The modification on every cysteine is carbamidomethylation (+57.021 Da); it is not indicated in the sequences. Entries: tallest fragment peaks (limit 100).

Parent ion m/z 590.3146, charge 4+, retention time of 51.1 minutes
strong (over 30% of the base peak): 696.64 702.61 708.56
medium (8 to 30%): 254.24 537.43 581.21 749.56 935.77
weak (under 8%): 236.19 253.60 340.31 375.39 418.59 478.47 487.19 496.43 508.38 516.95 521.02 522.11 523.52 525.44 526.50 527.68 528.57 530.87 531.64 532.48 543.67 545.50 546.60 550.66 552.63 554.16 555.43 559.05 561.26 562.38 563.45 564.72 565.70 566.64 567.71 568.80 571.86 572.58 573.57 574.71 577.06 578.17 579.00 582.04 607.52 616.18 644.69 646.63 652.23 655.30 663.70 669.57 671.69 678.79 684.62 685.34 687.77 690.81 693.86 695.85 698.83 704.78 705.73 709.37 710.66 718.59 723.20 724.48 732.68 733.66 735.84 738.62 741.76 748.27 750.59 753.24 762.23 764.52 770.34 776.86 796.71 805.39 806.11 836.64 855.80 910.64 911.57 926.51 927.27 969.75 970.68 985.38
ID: VK[Label:13C(6)15N(2)]ADVQDLNHGTVHSPSPVDVK[Label:13C(6)15N(2)] (0.99)
Molecular formula: C89[13C]12H164N26[15N]4O34
Calculated mass: 2357.2310 Da
Precursor error: -0.7 ppm
Neutral mass: 2357.229 Da
Fragment assignments:
702.61 → b(20)³⁺
708.56 → y(20)³⁺
696.64 → b(20)-H2O³⁺
749.56 → y(7)
254.24 → y(2)
764.52 → b(7)
836.64 → y(8)
750.59 → y(7) M+1

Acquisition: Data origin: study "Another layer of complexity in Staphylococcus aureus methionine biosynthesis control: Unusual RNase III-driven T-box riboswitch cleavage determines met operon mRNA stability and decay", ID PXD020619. Sampled organism(s): Staphylococcus aureus subsp. aureus str. Newman. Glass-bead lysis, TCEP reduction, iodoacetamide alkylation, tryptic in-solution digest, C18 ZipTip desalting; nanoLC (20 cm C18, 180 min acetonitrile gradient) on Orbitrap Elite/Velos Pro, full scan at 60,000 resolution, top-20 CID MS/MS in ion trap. Peptides were generated by digestion with trypsin. Peptide fragmentation: CID. MS2 resolution: low (0.5 m/z tolerance).